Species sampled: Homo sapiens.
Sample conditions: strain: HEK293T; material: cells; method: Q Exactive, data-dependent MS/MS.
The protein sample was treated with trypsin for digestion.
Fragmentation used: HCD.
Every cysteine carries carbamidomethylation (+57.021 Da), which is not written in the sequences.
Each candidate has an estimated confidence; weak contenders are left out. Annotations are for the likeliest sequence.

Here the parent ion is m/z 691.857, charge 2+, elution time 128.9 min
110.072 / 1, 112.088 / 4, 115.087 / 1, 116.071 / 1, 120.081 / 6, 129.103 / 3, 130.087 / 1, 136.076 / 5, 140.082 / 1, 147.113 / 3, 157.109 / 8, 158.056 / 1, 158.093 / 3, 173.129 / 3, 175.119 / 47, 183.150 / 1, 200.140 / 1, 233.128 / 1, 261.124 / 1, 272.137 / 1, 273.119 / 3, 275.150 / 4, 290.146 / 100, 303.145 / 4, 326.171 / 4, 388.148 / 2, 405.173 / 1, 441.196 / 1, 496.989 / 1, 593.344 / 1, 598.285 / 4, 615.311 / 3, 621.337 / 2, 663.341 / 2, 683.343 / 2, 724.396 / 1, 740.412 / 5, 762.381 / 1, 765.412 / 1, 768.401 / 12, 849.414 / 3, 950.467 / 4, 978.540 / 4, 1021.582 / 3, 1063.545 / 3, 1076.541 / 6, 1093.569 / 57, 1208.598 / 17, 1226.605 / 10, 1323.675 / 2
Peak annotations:
y1	175.119
y2	290.146
y3	405.173
y5	615.311
y6	762.381
y7	849.414
y8	950.467
y9	1063.545
y10	1226.605
b5	621.337
b6	768.401
b8	978.540
b9	1093.569
b10	1208.598
y1-H2O	157.109
y1-NH3	158.093
y2-H2O	272.137
y2-NH3	273.119
y3-NH3	388.148
y5-NH3	598.285
b2-NH3	303.145
b9-NH3	1076.541
a5	593.344
a6	740.412
parent-NH3(2+)	683.343
internal PID	326.171
internal PIDD	441.196
imm R-NH3	112.088
imm F	120.081
imm Y	136.076
Candidate: RYLTSFPIDDR
Reliability: 99%
Monoisotopic mass: 1381.6990 Da
Matched intensity: 90%
Bonds covered: 9 of 10
From protein: Major centromere autoantigen B (CENPB, P07199)
Protein positions: 556-566
Species: Homo sapiens
Neutral mass: 1381.699 Da
Residues whose order the peaks leave open: P7-I8